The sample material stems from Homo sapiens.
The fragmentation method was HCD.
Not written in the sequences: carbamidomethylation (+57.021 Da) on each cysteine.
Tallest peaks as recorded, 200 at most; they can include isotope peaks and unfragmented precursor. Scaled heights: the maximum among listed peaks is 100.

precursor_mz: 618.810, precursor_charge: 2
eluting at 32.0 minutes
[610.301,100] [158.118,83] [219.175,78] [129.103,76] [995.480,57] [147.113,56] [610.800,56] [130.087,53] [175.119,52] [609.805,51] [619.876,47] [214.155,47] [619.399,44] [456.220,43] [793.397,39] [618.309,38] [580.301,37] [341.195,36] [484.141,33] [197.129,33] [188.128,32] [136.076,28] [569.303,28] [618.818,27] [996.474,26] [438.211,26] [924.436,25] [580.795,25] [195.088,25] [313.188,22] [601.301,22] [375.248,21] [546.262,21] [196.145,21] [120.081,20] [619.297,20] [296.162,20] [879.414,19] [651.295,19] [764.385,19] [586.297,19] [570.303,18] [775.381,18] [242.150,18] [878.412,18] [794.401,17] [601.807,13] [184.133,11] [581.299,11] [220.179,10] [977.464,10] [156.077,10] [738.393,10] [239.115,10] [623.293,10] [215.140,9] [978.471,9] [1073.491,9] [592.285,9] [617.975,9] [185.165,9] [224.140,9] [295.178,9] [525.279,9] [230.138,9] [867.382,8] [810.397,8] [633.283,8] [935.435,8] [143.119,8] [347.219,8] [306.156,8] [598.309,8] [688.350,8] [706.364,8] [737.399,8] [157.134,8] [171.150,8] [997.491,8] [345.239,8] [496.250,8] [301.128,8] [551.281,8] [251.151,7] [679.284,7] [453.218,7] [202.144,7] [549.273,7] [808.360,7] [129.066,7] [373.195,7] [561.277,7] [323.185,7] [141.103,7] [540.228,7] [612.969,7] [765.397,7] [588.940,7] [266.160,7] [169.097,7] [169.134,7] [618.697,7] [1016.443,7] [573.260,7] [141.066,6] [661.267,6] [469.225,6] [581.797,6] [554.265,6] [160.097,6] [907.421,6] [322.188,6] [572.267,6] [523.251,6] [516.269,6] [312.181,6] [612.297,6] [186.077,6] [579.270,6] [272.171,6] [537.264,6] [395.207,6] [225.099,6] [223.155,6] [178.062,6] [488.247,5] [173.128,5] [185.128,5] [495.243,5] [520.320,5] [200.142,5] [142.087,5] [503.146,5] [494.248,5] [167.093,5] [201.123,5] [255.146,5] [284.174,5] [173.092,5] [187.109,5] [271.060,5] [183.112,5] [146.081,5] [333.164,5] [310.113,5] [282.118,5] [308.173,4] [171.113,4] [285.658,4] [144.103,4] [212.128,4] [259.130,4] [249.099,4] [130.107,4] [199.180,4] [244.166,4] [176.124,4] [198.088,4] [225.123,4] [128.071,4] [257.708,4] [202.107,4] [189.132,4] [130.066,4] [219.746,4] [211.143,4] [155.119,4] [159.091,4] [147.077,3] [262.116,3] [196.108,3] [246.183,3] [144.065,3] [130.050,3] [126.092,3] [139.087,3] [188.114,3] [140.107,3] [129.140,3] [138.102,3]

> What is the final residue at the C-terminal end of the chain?
It is lysine (K).

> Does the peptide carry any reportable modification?
Yes, list deamidation on N8.

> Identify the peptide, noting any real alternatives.
QLAMSHLN(+0.98)GHK
Certainty: 99%

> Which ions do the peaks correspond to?
prec-NH3 2+ = 610.301, y1-H2O = 129.103, y9 = 995.480, y1 = 147.113, prec-NH3 2+ iso1 = 610.800, y1-NH3 = 130.087, prec-H2O 2+ = 609.805, a2 = 214.155, y4 = 456.220, y7 = 793.397, y3 = 341.195, y5 = 569.303, y9 iso1 = 996.474, y4-H2O = 438.211, y8 = 924.436, internal-GH = 195.088, b3 = 313.188, b3-NH3 = 296.162, b8-NH3 = 879.414, b6-NH3 = 651.295, b7-NH3 = 764.385, y5 iso1 = 570.303, y7-H2O = 775.381, b2 = 242.150, b8-H2O = 878.412, y7 iso1 = 794.401, y9-H2O = 977.464, y9-H2O iso1 = 978.471, b10-NH3 = 1073.491, b2-H2O = 224.140, b3-H2O = 295.178, b9-H2O = 935.435, y6 = 706.364, internal-LA-CO = 157.134, internal-HL = 251.151, y3-H2O = 323.185, y2-H2O = 266.160, internal-MSHL = 469.225, y8-NH3 = 907.421, internal-SH = 225.099, internal-HL-CO = 223.155, internal-LA = 185.128, internal-GH-CO = 167.093, y2 = 284.174, internal-N(+0.98)GH = 310.113, b2-NH3 = 225.123

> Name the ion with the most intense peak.
That peak, m/z 610.301, is prec-NH3 2+: the whole peptide after loss of ammonia.

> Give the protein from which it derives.
Polypyrimidine tract-binding protein 1 (PTBP1, P26599), residues 414 to 424.

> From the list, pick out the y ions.
y1, y2, y3, y4, y5, y6, y7, y8 and y9.

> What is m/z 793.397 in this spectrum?
The ion at m/z 793.397 is y7, corresponding to the last 7 residues (SHLNGHK), charge 1+.